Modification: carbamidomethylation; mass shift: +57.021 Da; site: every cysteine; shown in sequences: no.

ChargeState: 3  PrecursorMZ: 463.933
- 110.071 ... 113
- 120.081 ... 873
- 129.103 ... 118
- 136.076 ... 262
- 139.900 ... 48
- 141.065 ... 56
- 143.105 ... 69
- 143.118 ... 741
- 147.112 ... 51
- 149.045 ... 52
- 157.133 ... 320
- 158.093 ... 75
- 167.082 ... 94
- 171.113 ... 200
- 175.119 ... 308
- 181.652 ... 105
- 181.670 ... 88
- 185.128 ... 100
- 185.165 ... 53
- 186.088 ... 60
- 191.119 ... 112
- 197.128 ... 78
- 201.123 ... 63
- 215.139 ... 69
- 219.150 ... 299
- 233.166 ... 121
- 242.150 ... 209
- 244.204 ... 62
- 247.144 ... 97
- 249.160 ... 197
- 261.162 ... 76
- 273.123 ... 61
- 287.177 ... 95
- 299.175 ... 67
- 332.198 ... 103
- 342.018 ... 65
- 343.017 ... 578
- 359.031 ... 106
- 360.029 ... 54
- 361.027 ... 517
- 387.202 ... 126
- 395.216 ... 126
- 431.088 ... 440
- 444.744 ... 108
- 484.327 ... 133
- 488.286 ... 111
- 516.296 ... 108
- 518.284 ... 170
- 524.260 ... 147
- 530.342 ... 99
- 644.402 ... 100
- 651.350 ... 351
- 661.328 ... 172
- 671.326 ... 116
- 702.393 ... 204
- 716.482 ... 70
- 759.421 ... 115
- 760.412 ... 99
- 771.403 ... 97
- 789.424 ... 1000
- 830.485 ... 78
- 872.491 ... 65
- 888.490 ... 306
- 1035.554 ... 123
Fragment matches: 147.112 is y_1; 530.342 is y_4; 702.393 is y_6; 789.424 is y_7; 395.216 is y_7²⁺; 888.490 is y_8; 444.744 is y_8²⁺; 1035.554 is y_9; 518.284 is y_9²⁺; 171.113 is b_2; 242.150 is b_3; 129.103 is y_1-H2O; 771.403 is y_7-H2O; 143.118 is a_2; 332.198 is internal ALF; 120.081 is Imm-F
Rank 1: GLALFVSGDNLRK [0.99]
Calculated mass: 1388.7776 Da; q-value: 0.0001; Protein: Aspartate-semialdehyde dehydrogenase (asd, P9WNX5); Neutral mass: 1388.777 Da; Order not shown by the fragments: G1-L2, G8-D9, N10-R12

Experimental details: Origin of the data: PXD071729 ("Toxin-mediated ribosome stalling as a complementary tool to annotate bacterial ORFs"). Species: Mycobacterium tuberculosis H37Rv. Digestion protease: trypsin. The spectra were recorded on Orbitrap Eclipse.